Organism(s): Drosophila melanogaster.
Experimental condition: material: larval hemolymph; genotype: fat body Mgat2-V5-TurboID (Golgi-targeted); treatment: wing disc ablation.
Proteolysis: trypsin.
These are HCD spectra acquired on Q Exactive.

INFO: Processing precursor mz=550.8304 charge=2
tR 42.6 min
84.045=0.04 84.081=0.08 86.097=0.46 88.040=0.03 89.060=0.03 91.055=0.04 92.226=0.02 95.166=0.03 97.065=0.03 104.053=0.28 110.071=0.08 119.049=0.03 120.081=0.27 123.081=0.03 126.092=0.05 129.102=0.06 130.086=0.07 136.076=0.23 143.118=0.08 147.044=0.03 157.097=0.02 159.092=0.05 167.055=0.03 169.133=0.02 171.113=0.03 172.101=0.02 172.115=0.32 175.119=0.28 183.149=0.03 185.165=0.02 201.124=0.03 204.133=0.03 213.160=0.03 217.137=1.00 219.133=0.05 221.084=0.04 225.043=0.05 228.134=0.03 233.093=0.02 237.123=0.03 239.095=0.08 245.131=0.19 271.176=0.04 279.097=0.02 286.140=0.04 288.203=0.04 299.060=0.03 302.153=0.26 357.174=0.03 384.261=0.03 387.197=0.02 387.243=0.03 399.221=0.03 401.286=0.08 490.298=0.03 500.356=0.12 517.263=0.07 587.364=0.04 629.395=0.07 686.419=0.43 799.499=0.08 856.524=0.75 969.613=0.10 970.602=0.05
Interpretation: MLGLGEVLIR (prob. 0.99)
Calculated monoisotopic mass: 1099.6424 Da
Explained intensity: 67%
Cleavages seen: 9 of 9
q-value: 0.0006
Taxon: Drosophila melanogaster
Residues whose order the peaks leave open: none
Assignments:
- 175.12: y1
- 288.20: y2
- 401.29: y3
- 500.36: y4
- 629.40: y5
- 686.42: y6
- 799.50: y7
- 856.52: y8
- 969.61: y9
- 245.13: b2
- 302.15: b3
- 271.18: y2-17
- 384.26: y3-17
- 217.14: a2
- 143.12: int. LG-28
- 171.11: int. LG
- 185.17: int. VL-28
- 213.16: int. VL
- 228.13: int. GLG
- 286.14: int. GEV
- 357.17: int. GLGE
- 399.22: int. LGEV
- 84.05: E-18 immonium
- 86.10: L/I immonium
- 104.05: M immonium